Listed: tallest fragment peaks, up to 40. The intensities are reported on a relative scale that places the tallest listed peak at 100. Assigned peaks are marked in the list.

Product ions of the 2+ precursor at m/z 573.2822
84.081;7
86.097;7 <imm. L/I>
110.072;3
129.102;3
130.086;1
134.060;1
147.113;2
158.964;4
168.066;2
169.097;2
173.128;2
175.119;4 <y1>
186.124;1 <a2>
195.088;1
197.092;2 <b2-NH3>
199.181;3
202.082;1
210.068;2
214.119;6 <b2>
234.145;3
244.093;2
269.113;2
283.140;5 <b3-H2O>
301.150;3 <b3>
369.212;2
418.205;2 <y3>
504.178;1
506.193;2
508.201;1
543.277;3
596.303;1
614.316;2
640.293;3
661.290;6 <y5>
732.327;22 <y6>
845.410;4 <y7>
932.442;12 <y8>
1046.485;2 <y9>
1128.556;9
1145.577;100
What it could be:
1) VNSIANENER 0.99
Molecular formula: C45H76N16O19
Monoisotopic mass: 1144.5473 Da
Mass error: +2.3 ppm
Share of listed intensity explained: 31%
Cleavages seen: 7 of 9
From protein: Blue (type 1) copper domain-containing protein (NVIE_024190, A0A060HJE2)
Location: 174-183
Species: Nitrososphaera viennensis
Observed mass: 1144.550 Da
Order not fixed by the main ion series: N6-E7, N8-E9

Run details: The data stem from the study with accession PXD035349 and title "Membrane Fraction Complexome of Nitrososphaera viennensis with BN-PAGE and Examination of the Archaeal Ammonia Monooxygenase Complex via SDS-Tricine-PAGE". The sample derives from Nitrososphaera viennensis EN76. Conditions of this sample: strain: EN76; material: membrane fraction; medium: freshwater medium with ammonium chloride and pyruvate; setting: continuous bioreactor culture; extract: n-dodecyl-beta-D-maltoside solubilised membrane proteins, gel bands. The enzyme used for digestion was trypsin. Tandem mass spectra were obtained on Q Exactive HF. Peaks come from MaxQuant's processed lists, in which most multiply charged fragments are given as 1+.